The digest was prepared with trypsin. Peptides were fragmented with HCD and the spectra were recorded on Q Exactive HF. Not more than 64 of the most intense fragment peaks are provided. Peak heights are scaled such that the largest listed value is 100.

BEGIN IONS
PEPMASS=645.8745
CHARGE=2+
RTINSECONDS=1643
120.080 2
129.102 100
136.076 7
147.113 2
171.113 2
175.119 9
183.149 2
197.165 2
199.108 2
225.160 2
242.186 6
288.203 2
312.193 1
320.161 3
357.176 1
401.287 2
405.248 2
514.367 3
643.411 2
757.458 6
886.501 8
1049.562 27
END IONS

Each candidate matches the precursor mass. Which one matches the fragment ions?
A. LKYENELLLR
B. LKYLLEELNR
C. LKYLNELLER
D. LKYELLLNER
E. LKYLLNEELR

A

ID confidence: high, 99%
Assignments:
136.076	imm(Y)
175.119	y1+
225.160	b2-NH3+
242.186	b2+
288.203	y2+
357.176	internal NEL
401.287	y3+
405.248	b3+
514.367	y4+
643.411	y5+
757.458	y6+
886.501	y7+
1049.562	y8+